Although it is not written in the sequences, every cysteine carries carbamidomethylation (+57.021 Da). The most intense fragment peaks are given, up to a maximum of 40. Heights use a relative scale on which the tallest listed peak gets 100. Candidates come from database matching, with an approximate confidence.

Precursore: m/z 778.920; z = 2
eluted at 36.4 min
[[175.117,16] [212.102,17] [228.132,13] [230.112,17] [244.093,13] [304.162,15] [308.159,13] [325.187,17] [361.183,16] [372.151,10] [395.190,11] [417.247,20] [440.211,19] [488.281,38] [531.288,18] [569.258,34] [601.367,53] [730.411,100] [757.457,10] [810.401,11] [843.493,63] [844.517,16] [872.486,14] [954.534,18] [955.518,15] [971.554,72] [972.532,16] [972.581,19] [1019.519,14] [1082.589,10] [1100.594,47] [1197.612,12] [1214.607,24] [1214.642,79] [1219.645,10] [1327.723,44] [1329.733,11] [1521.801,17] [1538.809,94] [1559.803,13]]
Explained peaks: 175.117 [y1], 304.162 [y2], 417.247 [y3], 488.281 [y4], 601.367 [y5], 730.411 [y6], 843.493 [y7], 971.554 [y8], 1100.594 [y9], 1214.642 [y10], 1327.723 [y11], 230.112 [b2], 954.534 [y8-NH3], 1082.589 [y9-H2O], 1197.612 [y10-NH3], 212.102 [b2-H2O], 325.187 [b3-H2O], 440.211 [b4-NH3], 569.258 [b5-NH3], 810.401 [b7-NH3], 244.093 [internal-NE], 372.151 [internal-NEQ]
Peptide: QTLNEQIELALER
Confidence in the match: 0.99
Other candidates: nothing close
Monoisotopic mass: 1555.8206 Da | Share of listed intensity explained: 68% | Protein match: Transaldolase (TALDO1, A0A6A5DZR9) | Position in protein: 64-76 | Residues the ladder does not order: Q1-T2

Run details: Sample species: Schistosoma haematobium. Recorded for this sample: strain: Egyptian strain. Enzyme: trypsin. Mass spectrometer: TripleTOF 5600.